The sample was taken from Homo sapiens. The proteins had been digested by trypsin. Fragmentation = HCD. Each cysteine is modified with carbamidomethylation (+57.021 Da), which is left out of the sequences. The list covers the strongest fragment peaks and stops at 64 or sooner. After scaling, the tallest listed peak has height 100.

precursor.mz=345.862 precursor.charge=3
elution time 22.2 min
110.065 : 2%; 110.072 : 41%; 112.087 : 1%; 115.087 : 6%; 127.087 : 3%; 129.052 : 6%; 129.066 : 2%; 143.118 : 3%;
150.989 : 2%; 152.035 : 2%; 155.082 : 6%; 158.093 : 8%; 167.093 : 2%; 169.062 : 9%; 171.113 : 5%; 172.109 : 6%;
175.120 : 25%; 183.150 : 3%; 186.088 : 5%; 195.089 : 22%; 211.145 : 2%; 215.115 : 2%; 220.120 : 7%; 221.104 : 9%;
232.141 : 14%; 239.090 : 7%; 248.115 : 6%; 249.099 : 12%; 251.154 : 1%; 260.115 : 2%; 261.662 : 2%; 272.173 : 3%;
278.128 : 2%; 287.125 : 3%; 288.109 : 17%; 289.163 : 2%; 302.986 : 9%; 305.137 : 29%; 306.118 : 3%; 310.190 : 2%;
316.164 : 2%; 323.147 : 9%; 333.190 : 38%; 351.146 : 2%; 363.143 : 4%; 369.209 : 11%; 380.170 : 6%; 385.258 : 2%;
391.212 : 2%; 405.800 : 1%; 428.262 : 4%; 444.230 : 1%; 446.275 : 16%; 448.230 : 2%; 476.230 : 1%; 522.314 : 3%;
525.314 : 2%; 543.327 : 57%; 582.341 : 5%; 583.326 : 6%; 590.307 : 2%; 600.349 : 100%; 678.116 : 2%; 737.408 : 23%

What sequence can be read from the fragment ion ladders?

The neutral mass is 1034.564 Da for the 3+ precursor at m/z 345.862.

For the y series, read from the C-terminus and start from water plus a proton (19.018):
y1 175.120: +156.102 = R
y2 232.141: +57.021 = G
y3 333.190: +101.049 = T
y4 446.275: +113.085 = L/I
y5 543.327: +97.052 = P
y6 600.349: +57.022 = G
y7 737.408: +137.059 = H
Remainder from the last y ion to MH+: 298.16 = a stretch that the mass alone does not identify

b series (read from the N-terminus; start 1.007, a proton):
b2 171.113: +170.106 = a mass that would fit A + V, or G + L/I
b? 590.307: +419.194 = a stretch that the mass alone does not identify

Given the precursor mass, the b ion at 171.113 and the y ion at 737.408 break bonds that are 128.06 apart: Q

Sequence with mass gaps: [gap 170.106]QHGPLTGR. Leu and Ile weigh the same, so both are written L.

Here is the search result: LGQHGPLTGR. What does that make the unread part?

- LG: calculated 170.106, observed 170.106
Calculated mass 1034.562 Da; observed 1034.564 Da.

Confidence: 99%
Interpreted peaks: {"y1 +R": 175.120, "y2 +G": 232.141, "y3 +T": 333.190, "y4 +L": 446.275, "y5 +P": 543.327, "y6 +G": 600.349, "y7 +H": 737.408, "y7(2+)": 369.209, "y8(3+) +Q": 289.163, "b2 +LG": 171.113, "b6": 590.307, "y1-17": 158.093, "y2-17": 215.115, "y3-17": 316.164, "y4-18": 428.262, "y5-18": 525.314, "y6-18": 582.341, "y6-17": 583.326, "b5-17": 476.230, "a2": 143.118, "internal GP-28": 127.087, "internal GP": 155.082, "internal HG-28": 167.093, "internal PL-28": 183.150, "internal GQ": 186.088, "internal HG": 195.089, "internal PL": 211.145, "internal GQH": 323.147, "internal GQHG": 380.170, "Imm-H": 110.072, "Imm-R-17": 112.087}